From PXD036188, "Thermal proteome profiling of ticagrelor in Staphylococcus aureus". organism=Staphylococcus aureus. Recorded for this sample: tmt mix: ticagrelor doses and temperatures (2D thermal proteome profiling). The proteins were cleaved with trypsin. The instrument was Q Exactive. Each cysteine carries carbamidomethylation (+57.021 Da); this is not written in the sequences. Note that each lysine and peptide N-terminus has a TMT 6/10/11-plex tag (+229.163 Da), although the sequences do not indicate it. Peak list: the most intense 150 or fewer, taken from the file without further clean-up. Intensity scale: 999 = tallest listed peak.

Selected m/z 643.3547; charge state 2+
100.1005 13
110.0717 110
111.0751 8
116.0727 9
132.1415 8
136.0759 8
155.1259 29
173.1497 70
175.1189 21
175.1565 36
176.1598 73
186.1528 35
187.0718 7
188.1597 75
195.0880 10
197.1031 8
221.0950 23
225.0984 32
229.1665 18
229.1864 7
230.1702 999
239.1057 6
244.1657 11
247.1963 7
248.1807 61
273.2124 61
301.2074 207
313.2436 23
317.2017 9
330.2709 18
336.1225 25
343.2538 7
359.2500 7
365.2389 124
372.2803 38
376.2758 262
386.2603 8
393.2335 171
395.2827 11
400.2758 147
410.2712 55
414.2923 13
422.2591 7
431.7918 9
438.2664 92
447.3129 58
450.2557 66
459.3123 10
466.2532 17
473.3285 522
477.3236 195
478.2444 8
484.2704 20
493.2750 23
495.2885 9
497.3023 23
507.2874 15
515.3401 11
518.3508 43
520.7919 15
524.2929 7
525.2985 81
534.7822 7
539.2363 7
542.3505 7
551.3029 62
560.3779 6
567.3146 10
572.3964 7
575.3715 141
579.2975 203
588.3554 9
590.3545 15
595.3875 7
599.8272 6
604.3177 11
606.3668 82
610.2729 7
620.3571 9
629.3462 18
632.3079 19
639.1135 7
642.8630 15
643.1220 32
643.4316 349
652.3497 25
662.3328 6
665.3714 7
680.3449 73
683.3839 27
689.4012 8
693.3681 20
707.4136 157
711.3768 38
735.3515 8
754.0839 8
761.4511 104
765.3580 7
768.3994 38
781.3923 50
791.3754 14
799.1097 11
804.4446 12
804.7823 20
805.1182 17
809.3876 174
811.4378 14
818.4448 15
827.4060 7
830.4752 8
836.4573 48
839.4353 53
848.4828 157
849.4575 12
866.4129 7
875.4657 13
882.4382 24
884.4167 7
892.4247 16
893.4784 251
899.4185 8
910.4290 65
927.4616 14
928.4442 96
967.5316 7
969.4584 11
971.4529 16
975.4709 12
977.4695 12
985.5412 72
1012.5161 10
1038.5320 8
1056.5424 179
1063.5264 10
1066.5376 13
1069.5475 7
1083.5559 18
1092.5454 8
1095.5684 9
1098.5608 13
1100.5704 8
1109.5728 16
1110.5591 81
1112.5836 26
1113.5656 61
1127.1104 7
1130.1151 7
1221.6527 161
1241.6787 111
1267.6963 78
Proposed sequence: YGETETK
Conf.: 0.99
Could also be: n/a
Chemical formula: C51[13C]8H94N10[15N]2O19
Calculated mass: 1284.6967 Da
Precursor mass error: -1.5 ppm
Cleavages seen: 6 of 6
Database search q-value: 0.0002
Stretches of unproven order: none
Fragment matches: y_1 at 376.2758; y_2 at 477.3236; y_3 at 606.3668; y_4 at 707.4136; y_5 at 836.4573; y_6 at 893.4784; b_1 at 393.2335; b_2 at 450.2557; b_3 at 579.2975; b_4 at 680.3449; b_5 at 809.3876; b_6 at 910.4290; y_1-NH3 at 359.2500; y_2-H2O at 459.3123; y_3-H2O at 588.3554; y_4-H2O at 689.4012; y_5-H2O at 818.4448; y_6-H2O at 875.4657; b_4-H2O at 662.3328; b_5-H2O at 791.3754; b_6-H2O at 892.4247; a_1 at 365.2389; a_2 at 422.2591; a_3 at 551.3029; a_4 at 652.3497; a_5 at 781.3923; a_6 at 882.4382; Imm-Y at 136.0759; cleaved tag at 230.1702